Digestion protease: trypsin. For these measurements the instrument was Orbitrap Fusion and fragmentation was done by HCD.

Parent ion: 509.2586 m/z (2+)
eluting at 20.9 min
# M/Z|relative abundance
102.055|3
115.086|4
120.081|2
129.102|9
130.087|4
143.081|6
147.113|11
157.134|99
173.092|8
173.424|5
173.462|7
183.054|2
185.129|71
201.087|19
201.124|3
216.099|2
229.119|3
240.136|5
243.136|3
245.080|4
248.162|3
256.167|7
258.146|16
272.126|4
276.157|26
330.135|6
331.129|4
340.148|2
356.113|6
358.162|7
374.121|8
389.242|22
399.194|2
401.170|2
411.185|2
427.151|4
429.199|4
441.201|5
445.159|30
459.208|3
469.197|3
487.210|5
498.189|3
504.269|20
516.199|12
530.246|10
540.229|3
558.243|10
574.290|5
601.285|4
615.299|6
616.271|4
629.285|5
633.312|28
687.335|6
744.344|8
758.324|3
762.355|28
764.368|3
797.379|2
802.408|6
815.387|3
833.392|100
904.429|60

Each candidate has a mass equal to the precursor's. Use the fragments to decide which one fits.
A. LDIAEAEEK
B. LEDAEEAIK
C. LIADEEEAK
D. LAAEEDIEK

D

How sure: 0.99
Ions assigned:
- 833.392: y7
- 157.134: a2
- 185.129: b2
- 904.429: y8
- 445.159: internal-AEED
- 633.312: y5
- 762.355: y6
- 276.157: y2
- 389.242: y3
- 504.269: y4
- 201.087: internal-AE
- 258.146: y2-H2O
- 147.113: y1
- 129.102: y1-H2O
- 374.121: internal-EED
- 173.092: internal-AE-CO
- 744.344: y6-H2O
- 358.162: internal-EDI
- 256.167: b3
- 615.299: y5-H2O
- 356.113: internal-EED-H2O
- 143.081: internal-AA
- 629.285: b6
- 115.086: internal-AA-CO
- 130.087: y1-NH3
- 272.126: internal-AAE
- 245.080: internal-ED
- 601.285: a6
- 102.055: Imm-E
- 229.119: internal-DI
- 201.124: internal-DI-CO
- 243.136: internal-IE
- 815.387: y7-H2O
- 401.170: internal-AAEE